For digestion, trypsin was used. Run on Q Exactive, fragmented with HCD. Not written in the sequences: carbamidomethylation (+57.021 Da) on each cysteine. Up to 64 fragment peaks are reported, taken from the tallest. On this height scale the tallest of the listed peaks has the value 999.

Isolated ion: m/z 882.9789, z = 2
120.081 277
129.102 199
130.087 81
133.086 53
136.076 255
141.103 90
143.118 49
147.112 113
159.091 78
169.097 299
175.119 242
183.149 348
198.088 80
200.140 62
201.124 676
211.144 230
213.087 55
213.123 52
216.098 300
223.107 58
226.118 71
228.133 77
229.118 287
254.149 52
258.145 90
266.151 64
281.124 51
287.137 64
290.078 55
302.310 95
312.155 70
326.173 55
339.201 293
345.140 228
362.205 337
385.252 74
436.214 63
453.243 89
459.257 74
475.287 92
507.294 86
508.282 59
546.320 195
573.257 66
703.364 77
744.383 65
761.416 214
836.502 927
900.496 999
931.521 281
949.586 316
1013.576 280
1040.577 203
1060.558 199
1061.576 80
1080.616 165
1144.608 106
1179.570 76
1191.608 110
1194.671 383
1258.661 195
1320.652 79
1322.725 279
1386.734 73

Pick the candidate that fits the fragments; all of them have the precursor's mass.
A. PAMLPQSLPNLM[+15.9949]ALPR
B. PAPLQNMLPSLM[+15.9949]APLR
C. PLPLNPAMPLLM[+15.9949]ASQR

B: PAPLQNMLPSLM[+15.9949]APLR. Tally of matched b and y ions: 4 for A, 10 for B and 3 for C.

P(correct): 85%
Other candidates: PAPLQNMLP[+15.9949]SLMAPLR [15%]
Matched peaks (first sequence):
175.119,y1
385.252,y3
900.496,y8
1013.576,y9
1144.608,y10
1258.661,y11
1386.734,y12
169.097,b2
266.151,b3
507.294,b5
836.502,y8-CH4SO
949.586,y9-CH4SO
1080.616,y10-CH4SO
1194.671,y11-CH4SO
1322.725,y12-CH4SO
141.103,a2
339.201,PLQ internal
453.243,PLQN internal